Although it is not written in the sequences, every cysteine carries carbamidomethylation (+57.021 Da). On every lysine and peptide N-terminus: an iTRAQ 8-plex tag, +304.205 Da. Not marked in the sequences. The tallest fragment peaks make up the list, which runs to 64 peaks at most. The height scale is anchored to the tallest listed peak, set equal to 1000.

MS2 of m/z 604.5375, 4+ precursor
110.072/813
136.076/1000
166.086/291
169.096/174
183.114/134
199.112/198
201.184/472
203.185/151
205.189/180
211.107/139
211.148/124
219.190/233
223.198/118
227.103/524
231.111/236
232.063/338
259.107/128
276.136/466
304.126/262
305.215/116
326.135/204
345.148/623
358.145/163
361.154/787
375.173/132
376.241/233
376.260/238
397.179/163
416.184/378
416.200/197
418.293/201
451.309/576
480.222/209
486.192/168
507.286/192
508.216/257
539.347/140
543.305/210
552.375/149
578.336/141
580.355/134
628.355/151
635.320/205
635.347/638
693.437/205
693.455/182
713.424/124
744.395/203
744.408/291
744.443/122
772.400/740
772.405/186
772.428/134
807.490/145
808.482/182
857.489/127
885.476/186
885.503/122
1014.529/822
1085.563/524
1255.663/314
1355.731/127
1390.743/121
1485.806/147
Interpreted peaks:
166.086: y(1)
376.241: b(1)
507.286: b(2)
578.336: b(3)
635.347: b(4)
772.405: b(5)
885.503: b(6)
1014.529: b(7)
1085.563: b(8)
543.305: b(8)^2
1255.663: b(10)
628.355: b(10)^2
276.136: y(2)-18
744.408: a(5)
857.489: a(6)
358.145: int PEM
110.072: immonium H
136.076: immonium Y
305.215: cleaved tag
Suggested sequence: AMAGHLEALGYAPEMQFQF, 99%
Elemental formula: C103[13C]7H163N26[15N]O30S2; Monoisotopic mass: 2414.1706 Da; Precursor error: -20.5 ppm; Share of listed intensity explained: 39%; Backbone bonds with an ion: 10 of 18; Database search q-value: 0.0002; Protein's organism: Arachis hypogaea; Observed mass: 2414.121 Da; Order taken from the database: L9-G10, Y11-Q18

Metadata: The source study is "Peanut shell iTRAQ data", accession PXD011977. The sample was taken from Arachis hypogaea. Conditions of this sample: run type: fraction series; material: shell; extract: high-pH reversed-phase peptide fraction; itraq channels: mixed treatment conditions. Digest: trypsin. What were the spectra measured on? TripleTOF 5600.